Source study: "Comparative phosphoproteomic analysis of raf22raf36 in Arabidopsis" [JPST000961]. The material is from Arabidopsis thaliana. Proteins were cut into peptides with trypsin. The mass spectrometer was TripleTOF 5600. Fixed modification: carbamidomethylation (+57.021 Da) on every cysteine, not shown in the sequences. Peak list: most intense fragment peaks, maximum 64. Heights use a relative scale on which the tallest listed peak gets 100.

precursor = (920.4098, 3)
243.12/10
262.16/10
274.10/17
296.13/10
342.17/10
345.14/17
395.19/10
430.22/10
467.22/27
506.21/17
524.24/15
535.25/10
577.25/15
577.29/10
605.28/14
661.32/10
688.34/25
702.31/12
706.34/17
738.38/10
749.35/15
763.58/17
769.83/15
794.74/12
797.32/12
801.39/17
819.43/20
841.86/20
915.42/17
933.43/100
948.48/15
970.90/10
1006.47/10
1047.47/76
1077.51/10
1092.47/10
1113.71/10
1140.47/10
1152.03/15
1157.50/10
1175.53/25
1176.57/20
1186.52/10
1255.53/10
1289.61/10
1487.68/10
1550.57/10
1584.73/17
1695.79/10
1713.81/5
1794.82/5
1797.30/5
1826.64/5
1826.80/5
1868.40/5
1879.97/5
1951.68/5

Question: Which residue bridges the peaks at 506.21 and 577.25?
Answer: A residue mass of 71.04, that of alanine (A), matches the observed gap of 71.04.

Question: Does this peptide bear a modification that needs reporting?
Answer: Yes - phosphorylation on S13.

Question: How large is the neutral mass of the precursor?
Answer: A neutral mass of 2758.208 Da follows from (m/z − 1.00728) × 3.

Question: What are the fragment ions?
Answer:
262.16: y2 +SR
506.21: y4 +ED
577.25: y5 +A
749.35: y7 +TA
933.43: y9 +PS
467.22: y9^2
1047.47: y10 +N
524.24: y10^2
1175.53: y11 +Q
769.83: y14^2 +S(ph)PV
841.86: y16^2 +GS
970.90: y18^2 +EE
274.10: b3 +SDA
345.14: b4 +A
706.34: b7 +LFT
819.43: b8 +L
948.48: b9 +E
1077.51: b10 +E
1826.80: b17
915.42: y9-H2O
1157.50: y11-H2O
1584.73: y16-H3PO4
688.34: b7-H2O

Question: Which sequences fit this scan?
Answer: SDAALFTLEEGSS(ph)PVQNPSTAAEDSR (prob. 85%); or SDAALFTLEEGS(ph)SPVQNPSTAAEDSR (prob. 10%)

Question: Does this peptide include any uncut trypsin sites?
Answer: No, none.

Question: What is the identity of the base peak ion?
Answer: The m/z 933.43 peak is y9, meaning the last 9 residues (PSTAAEDSR), charge 1+.

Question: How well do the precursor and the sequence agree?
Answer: By calculation the m/z is 920.4063, which means an error of +3.8 ppm.